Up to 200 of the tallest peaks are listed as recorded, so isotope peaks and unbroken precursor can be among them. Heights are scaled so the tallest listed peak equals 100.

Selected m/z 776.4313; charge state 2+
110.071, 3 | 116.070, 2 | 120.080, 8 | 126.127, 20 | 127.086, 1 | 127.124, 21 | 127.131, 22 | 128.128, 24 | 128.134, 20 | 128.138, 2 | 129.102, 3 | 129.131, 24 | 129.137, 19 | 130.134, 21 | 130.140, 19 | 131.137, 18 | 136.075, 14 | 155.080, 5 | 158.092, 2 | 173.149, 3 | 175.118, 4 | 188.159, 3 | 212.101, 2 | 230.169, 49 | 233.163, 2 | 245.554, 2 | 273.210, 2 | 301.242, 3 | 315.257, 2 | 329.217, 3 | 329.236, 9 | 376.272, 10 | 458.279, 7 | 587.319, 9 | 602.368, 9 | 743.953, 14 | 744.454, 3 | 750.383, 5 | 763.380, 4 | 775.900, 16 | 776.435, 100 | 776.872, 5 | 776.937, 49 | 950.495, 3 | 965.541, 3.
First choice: (tmt)-VEEYVTPEK(tmt)
Reliability: very high
Elemental formula: C65[13C]8H116N12[15N]2O22
Mass error: -7.5 ppm
Share of listed intensity explained: 84%
Backbone bonds with an ion: 6 of 8
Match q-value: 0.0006
Order not shown by the fragments: V5-T6, P7-E8
Peak annotations:
m/z 126.127: reporter
m/z 127.124: reporter
m/z 127.131: reporter
m/z 128.128: reporter
m/z 128.134: reporter
m/z 128.138: reporter
m/z 129.131: reporter
m/z 129.137: reporter
m/z 130.134: reporter
m/z 130.140: reporter
m/z 131.137: reporter
m/z 136.075: Y immonium
m/z 230.169: cleaved tag
m/z 301.242: a1
m/z 329.236: b1
m/z 376.272: y1
m/z 458.279: b2
m/z 587.319: b3
m/z 602.368: y3
m/z 750.383: b4
m/z 776.435: precursor^2+
m/z 776.937: precursor^2+ iso1
m/z 950.495: b6
m/z 965.541: y6

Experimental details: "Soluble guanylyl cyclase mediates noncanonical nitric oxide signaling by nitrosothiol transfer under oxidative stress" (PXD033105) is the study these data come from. Organisms in this study: Mus musculus and Rattus norvegicus. Proteins were subjected to digestion with trypsin. Instrument | Q Exactive HF.